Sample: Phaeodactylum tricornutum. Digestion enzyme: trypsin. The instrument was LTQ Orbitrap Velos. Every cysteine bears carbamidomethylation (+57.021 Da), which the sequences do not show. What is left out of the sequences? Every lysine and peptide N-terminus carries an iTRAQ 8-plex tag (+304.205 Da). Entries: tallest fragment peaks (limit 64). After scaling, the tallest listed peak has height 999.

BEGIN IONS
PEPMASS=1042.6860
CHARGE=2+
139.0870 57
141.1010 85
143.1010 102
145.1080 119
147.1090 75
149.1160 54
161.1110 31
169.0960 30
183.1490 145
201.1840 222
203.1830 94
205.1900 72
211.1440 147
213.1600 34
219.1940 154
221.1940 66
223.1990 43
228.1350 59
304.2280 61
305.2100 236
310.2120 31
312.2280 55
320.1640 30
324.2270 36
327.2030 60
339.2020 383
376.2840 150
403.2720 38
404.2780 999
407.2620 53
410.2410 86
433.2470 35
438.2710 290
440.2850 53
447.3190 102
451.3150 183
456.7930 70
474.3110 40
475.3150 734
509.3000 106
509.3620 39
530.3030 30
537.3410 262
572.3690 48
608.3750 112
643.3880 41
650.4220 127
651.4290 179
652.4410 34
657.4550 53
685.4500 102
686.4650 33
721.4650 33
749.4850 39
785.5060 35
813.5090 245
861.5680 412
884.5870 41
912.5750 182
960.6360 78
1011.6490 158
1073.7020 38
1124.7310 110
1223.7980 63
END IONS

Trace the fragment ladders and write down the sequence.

The 2+ precursor at m/z 1042.6860 corresponds to a neutral mass of 2083.357 Da.

Series: y; read from: C-terminus; start: water plus a proton (19.018):
y1 451.3150: +432.2972 = K(+304.21)
y3 651.4290: +200.1140 = possibly L/I + S, or T + V
y5 861.5680: +210.1390 = possibly L/I + P
y6 960.6360: +99.0680 = V
From the final y ion to the whole peptide (MH+): 1123.73 = a stretch of undetermined residues

Reading from the N-terminal end, the b series starts at a proton (1.007):
b1 404.2780: +403.2707 = V with the terminal +304.21
b2 475.3150: +71.0370 = A
b3 572.3690: +97.0540 = P
b4 685.4500: +113.0810 = L/I
b5 813.5090: +128.0590 = Q
b6 912.5750: +99.0660 = V
b7 1011.6490: +99.0740 = V
b8 1124.7310: +113.0820 = L/I
b9 1223.7980: +99.0670 = V

What the steps support is VAPLQVVLV[gap 210.1390][gap 200.1140]K; they leave the rest open. L = Leu or Ile.

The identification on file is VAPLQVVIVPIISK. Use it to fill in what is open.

PI weighs 210.137, for the gap of 210.1390.
IS weighs 200.116, for the gap of 200.1140.
Its calculated mass is 2083.359 Da, and the precursor gives 2083.357.

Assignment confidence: 99%
Matched peaks: [(451.3150, "y1"), (651.4290, "y3"), (861.5680, "y5"), (960.6360, "y6"), (404.2780, "b1"), (475.3150, "b2"), (572.3690, "b3"), (685.4500, "b4"), (813.5090, "b5"), (912.5750, "b6"), (1011.6490, "b7"), (1124.7310, "b8"), (1223.7980, "b9"), (376.2840, "a1"), (447.3190, "a2"), (657.4550, "a4"), (884.5870, "a6"), (141.1010, "int AP-CO"), (169.0960, "int AP"), (183.1490, "int PL-CO"), (211.1440, "int PL"), (213.1600, "int VI"), (228.1350, "int QV"), (310.2120, "int IVP"), (312.2280, "int VVI"), (324.2270, "int PII"), (327.2030, "int QVV"), (339.2020, "int PLQ"), (438.2710, "int PLQV"), (440.2850, "int LQVV"), (650.4220, "int PLQVVI"), (305.2100, "whole tag")]